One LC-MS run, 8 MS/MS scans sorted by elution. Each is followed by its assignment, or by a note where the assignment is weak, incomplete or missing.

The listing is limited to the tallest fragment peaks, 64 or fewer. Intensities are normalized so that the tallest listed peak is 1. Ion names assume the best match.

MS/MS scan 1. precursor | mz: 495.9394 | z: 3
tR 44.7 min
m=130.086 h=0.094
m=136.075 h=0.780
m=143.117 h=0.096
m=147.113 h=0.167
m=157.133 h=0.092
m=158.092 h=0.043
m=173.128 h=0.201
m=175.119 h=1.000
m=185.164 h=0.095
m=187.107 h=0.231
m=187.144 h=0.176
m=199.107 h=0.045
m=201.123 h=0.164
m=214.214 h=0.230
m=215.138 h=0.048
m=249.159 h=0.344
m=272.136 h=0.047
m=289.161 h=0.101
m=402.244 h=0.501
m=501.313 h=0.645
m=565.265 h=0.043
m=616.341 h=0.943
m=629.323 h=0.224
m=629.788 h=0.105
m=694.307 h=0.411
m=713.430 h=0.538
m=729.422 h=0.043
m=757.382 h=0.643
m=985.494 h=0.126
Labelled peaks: 158.09 [y1-NH3], 175.12 [y1], 187.14 [a2], 215.14 [b2], 272.14 [y2-NH3], 289.16 [y2], 402.24 [y3], 501.31 [y4], 616.34 [y5], 629.32 [b5], 729.42 [y6], 757.38 [b6], 985.49 [b8]
Candidates, best first:
- LTREQ[Deamidated]QLDVLNR 95%

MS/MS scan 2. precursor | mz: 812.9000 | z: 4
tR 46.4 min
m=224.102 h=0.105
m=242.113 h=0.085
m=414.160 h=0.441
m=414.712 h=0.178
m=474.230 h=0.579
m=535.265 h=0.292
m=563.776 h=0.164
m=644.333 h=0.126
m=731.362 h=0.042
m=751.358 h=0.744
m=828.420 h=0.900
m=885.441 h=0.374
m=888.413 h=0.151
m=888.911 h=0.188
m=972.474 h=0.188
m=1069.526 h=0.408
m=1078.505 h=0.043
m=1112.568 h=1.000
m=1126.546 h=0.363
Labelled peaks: -
Candidates, best first: no confident match

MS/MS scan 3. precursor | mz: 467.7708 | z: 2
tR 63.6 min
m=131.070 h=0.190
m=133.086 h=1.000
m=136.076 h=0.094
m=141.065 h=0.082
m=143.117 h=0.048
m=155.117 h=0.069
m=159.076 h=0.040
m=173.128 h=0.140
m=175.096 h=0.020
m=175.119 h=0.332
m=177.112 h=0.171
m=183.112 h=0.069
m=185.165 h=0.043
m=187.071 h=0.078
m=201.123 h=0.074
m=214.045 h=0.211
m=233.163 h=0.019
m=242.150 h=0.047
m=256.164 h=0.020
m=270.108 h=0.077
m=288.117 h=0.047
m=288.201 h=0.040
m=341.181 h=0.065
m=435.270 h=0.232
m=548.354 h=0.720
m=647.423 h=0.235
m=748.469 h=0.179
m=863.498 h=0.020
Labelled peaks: 159.08 [a2], 173.13 [internal TV-CO], 175.12 [y1], 183.11 [internal TV-H2O], 187.07 [b2], 201.12 [internal TV], 270.11 [b3-H2O], 288.12 [b3], 288.20 [y2], 435.27 [y3], 548.35 [y4], 647.42 [y5], 748.47 [y6], 863.50 [y7]
Candidates, best first:
- ADTVIFLR 99%

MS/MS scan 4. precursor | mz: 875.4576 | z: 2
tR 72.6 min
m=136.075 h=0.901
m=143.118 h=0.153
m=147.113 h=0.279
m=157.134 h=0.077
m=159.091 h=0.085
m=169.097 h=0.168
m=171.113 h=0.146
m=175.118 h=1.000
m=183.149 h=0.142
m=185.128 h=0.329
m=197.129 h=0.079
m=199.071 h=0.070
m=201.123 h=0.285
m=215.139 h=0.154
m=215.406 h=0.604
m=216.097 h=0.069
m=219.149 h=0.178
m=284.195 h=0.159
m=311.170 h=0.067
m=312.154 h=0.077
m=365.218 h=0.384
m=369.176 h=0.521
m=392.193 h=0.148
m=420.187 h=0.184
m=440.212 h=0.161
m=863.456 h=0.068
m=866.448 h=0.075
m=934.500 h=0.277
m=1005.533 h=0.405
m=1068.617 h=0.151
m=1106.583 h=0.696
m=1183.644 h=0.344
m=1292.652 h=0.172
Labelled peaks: 143.12 [internal LG-CO], 147.11 [y1], 157.13 [internal AI-CO], 159.09 [W immonium], 171.11 [internal LG], 185.13 [internal AI], 199.07 [b2-NH3], 201.12 [y2-NH3], 216.10 [b2], 311.17 [b3-H2O], 312.15 [b3-NH3], 365.22 [y3], 369.18 [b4-NH3], 440.21 [b5-NH3], 863.46 [y8], 866.45 [precursor-NH3 2+], 934.50 [y9], 1005.53 [y10], 1106.58 [y11], 1292.65 [y12]
Candidates, best first:
- QSLGAWTAAEQGAIFAK as its M+1 isotope 99%

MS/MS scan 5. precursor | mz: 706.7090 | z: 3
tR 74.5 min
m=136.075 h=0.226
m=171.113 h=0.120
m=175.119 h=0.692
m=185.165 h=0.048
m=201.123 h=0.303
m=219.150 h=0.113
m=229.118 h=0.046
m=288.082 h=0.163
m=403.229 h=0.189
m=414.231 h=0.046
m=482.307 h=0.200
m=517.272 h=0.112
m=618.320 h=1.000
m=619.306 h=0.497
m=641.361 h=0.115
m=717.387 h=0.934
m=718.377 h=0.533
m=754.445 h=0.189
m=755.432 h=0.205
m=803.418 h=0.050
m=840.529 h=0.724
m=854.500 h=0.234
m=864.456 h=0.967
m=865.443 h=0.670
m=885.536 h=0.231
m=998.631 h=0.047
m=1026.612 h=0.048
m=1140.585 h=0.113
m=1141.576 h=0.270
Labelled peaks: 171.11 [b2], 175.12 [y1], 201.12 [internal VT], 229.12 [internal VQ[Deamidated]], 288.08 [internal GDD], 403.23 [y3], 414.23 [b4], 517.27 [y4], 618.32 [y5], 717.39 [y6], 755.43 [b7], 854.50 [b8], 864.46 [y7], 1141.58 [b11]
Candidates, best first:
- LGDKVQ[Deamidated]LVGDDLFVTNVER 50%
- LGDKVQLVGDDLFVTNVER as its M+1 isotope 10%
Deamidation and a 13C precursor both add about 1 Da.

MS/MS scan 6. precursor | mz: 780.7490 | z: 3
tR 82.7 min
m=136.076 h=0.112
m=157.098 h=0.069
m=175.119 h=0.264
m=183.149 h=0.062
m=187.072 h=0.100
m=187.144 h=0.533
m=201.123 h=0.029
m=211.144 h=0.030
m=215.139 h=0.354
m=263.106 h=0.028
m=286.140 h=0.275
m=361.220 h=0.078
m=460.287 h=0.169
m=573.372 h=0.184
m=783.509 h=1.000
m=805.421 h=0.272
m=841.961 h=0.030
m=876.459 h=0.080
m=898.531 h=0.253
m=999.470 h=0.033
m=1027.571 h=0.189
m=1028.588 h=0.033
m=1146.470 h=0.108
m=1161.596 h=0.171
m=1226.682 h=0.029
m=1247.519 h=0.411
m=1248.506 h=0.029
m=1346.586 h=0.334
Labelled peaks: 157.10 [b2], 175.12 [y1], 183.15 [internal PL-CO], 211.14 [internal PL], 286.14 [b3], 361.22 [y3], 460.29 [y4], 573.37 [y5], 783.51 [y7], 898.53 [y8], 999.47 [b9], 1027.57 [y9], 1226.68 [y12]
Candidates, best first:
- GVEEELGRELGAAEDPLLVSVR as its M+2 isotope 99%

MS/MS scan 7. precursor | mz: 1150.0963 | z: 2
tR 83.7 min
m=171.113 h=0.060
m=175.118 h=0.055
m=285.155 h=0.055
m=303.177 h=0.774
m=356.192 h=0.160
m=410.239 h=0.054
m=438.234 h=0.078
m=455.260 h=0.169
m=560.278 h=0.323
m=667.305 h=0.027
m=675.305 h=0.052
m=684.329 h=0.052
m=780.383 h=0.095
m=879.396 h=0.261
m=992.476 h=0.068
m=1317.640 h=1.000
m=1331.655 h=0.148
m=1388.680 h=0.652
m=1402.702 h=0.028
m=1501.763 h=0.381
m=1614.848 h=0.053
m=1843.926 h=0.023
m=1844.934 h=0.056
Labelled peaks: 171.11 [b2], 175.12 [y1], 285.16 [internal VAN], 303.18 [y2], 356.19 [b4], 438.23 [b5-NH3], 455.26 [b5], 560.28 [y5], 667.31 [b7-NH3], 675.31 [y6], 684.33 [b7], 780.38 [b8-NH3], 879.40 [y8], 992.48 [y9], 1317.64 [y12], 1388.68 [y13], 1501.76 [y14], 1614.85 [y15], 1843.93 [y17], 1844.93 [y17 isotope]
Candidates, best first:
- AVANVNDIIAPEVIGFDAADQR as its M+1 isotope 90%

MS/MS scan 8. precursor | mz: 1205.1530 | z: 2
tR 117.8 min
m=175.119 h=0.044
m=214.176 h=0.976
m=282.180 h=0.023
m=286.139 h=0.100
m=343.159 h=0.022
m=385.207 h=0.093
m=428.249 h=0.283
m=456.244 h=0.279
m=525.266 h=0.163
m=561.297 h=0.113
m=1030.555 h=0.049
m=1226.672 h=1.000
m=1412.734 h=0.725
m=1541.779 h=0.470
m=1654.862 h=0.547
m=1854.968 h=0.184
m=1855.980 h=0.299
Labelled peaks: 175.12 [y1], 286.14 [b3], 343.16 [b4], 385.21 [internal N[Deamidated]GIV], 428.25 [a5], 456.24 [b5], 561.30 [y5], 1030.56 [y9], 1226.67 [y11], 1412.73 [y13], 1541.78 [y14], 1654.86 [y15], 1854.97 [y17], 1855.98 [y17 isotope]
Candidates, best first:
- VAN[Deamidated]GIVSIIEGEPVNLIESLADR 95%

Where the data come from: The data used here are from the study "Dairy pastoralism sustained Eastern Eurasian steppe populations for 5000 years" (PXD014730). Proteolytic enzyme: trypsin. Tandem mass spectra were obtained on Q Exactive.